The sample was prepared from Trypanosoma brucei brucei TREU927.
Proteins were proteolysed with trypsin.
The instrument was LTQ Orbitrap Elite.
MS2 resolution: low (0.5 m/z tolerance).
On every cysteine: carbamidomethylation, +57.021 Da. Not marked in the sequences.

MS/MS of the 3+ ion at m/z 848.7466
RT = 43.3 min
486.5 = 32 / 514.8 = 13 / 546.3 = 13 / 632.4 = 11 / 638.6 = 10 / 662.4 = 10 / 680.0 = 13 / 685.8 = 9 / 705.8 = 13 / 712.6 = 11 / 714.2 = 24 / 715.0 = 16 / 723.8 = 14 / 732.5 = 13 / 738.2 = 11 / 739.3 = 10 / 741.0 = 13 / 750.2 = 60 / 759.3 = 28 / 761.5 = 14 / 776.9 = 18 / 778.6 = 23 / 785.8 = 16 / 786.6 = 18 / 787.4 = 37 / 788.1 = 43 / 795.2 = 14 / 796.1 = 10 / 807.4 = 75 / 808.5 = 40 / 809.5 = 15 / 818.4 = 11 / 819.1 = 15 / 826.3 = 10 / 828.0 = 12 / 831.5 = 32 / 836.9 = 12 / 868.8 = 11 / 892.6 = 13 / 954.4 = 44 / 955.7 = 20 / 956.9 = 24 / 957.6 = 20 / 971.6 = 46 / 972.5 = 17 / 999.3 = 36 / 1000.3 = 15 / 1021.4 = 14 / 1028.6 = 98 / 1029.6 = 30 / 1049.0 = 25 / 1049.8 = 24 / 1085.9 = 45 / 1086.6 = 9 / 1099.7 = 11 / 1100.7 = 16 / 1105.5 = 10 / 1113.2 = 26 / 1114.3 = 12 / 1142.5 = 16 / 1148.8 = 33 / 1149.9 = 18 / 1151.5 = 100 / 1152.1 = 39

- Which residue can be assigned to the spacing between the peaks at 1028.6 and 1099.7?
  The peaks are 71.1 apart, matching alanine (A) with residue mass 71.0.

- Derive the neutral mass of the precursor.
  First m/z − 1.00728, then × 3: 2543.218 Da.

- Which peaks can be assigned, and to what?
  632.4 -> y5; 761.5 -> y6 +E; 971.6 -> y8 +PL; 486.5 -> y8²⁺; 1028.6 -> y9 +G; 1099.7 -> y10 +A; 732.5 -> b6; 1100.7 -> b10; 680.0 -> b12²⁺ +EE; 787.4 -> b15²⁺ +SAG; 892.6 -> b17²⁺ +PL; 956.9 -> b18²⁺ +E; 1085.9 -> b20²⁺ +QE; 1151.5 -> b21²⁺ +M; 972.5 -> y8 M+1; 1029.6 -> y9 M+1

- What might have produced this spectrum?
  AVFEERPATVEESAGPLEQEMPK
Match confidence: 99%

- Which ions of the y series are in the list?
  y5, y6, y8, y9 and y10.